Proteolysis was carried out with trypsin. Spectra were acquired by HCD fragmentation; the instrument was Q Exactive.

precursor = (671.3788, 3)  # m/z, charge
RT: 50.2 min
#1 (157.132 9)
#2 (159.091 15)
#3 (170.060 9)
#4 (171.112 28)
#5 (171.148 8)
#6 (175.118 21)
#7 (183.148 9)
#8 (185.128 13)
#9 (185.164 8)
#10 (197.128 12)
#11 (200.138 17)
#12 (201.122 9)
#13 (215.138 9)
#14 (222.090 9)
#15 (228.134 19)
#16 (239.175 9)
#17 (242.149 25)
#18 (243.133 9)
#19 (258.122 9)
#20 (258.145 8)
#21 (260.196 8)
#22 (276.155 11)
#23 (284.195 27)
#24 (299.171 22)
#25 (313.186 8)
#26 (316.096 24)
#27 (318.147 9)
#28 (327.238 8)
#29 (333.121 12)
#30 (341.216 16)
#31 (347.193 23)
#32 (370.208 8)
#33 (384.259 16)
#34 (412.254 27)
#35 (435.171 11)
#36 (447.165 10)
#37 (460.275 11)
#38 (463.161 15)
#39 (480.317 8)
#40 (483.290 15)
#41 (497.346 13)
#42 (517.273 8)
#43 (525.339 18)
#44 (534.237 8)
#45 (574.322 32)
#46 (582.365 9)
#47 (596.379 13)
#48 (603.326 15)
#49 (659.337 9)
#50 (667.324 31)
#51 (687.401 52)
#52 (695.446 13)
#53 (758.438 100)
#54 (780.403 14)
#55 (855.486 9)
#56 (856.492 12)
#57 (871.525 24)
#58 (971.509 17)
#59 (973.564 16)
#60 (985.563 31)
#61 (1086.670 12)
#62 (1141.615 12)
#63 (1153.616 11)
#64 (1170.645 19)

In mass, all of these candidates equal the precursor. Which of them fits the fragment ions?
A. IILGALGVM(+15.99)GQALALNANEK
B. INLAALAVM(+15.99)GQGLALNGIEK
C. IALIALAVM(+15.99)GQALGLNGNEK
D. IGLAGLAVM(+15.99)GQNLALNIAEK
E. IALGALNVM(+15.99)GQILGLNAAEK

Option D, IGLAGLAVM(+15.99)GQNLALNIAEK. Count the b and y ions that match: 1 for A, 6 for B, 2 for C, 16 for D and 3 for E.

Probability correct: 99%
Identified fragments: 758.438 is y7 | 687.401 is y6 | 574.322 is y5 | 985.563 is y9 | 171.112 is b2 | 412.254 is b5 | 284.195 is b3 | 242.149 is int. GLA | 871.525 is y8 | 347.193 is y3 | 299.171 is int. NLA | 228.134 is int. NL | 1170.645 is y11 | 525.339 is b6 | 200.138 is int. NL-CO | 384.259 is a5 | 341.216 is int. LNI | 596.379 is b7 | 185.128 is int. LA | 695.446 is b8 | 497.346 is a6 | 333.121 is int. M(+15.99)GQ | 460.275 is y4 | 1153.616 is y11-NH3 | 276.155 is y2 | 447.165 is int. M(+15.99)GQN | 659.337 is y12 2+ | 157.132 is int. LA-CO | 318.147 is int. AVM(+15.99) | 313.186 is int. AGLA | 258.145 is y2-H2O